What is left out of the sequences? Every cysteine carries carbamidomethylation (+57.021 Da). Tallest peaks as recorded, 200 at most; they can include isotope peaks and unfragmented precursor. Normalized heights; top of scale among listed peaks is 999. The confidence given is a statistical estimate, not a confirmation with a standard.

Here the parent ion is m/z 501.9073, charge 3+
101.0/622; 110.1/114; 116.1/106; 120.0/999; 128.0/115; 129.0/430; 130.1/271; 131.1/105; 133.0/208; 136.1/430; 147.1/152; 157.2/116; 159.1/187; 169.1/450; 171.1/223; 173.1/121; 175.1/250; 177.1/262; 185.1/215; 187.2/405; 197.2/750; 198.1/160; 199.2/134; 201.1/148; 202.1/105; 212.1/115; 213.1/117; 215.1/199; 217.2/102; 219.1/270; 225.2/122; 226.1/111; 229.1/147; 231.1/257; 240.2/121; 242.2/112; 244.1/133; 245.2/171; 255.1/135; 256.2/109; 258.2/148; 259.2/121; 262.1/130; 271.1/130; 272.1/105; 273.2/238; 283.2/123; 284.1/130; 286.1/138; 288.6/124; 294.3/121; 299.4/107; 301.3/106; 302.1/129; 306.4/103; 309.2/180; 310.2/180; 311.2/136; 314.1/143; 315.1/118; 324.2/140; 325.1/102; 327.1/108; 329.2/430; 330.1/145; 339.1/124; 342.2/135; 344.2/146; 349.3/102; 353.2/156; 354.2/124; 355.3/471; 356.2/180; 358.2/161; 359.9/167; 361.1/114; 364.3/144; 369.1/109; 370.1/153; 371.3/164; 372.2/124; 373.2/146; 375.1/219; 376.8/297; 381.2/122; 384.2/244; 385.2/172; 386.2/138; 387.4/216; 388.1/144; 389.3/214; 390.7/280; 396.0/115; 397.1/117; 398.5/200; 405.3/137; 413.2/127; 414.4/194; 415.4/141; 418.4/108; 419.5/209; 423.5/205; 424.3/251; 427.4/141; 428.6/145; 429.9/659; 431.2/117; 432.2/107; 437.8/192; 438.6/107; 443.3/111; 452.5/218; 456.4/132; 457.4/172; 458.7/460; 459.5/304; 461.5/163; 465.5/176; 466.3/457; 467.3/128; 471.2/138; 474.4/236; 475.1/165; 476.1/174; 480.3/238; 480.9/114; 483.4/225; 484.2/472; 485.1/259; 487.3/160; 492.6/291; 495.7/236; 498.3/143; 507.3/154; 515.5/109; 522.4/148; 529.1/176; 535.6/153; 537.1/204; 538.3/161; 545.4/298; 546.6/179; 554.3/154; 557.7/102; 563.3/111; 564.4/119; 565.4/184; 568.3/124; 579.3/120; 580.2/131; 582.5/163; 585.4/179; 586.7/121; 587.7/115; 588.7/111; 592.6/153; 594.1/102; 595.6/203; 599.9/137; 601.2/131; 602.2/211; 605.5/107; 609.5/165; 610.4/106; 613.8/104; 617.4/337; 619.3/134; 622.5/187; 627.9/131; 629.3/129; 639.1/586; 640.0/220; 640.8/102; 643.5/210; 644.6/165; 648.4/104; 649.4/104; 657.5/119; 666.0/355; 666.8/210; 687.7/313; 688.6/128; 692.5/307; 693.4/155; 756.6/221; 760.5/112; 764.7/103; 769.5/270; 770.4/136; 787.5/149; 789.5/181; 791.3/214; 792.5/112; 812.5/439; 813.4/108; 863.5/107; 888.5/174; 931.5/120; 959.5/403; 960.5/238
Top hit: EGDDGAFVPSLGSPR (prob. 90%)
Chemical formula: C64H98N18O24; Matched intensity: 11%; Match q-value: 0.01; Source protein: Uncharacterized protein (TGME49_272155, S8GJ81); Position in protein: 632-646; Organism: Toxoplasma gondii; Neutral mass: 1502.700 Da; Order taken from the database: D4-A6, S10-R15
Fragment ions: 812.5 [y8+] | 959.5 [y9+] | 687.7 [y14++] | 187.2 [b2+] | 302.1 [b3+] | 692.5 [b7+] | 791.3 [b8+] | 888.5 [b9+] | 120.0 [imm(F)] | 693.4 [b7+ iso1] | 792.5 [b8+ iso1] | 813.4 [y8+ iso1] | 960.5 [y9+ iso1]

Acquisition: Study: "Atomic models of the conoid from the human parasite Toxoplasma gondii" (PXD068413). This one is from Toxoplasma gondii. Digestion protease: trypsin. Acquisition instrument: Orbitrap Eclipse. Fragment tolerance: 0.5 m/z.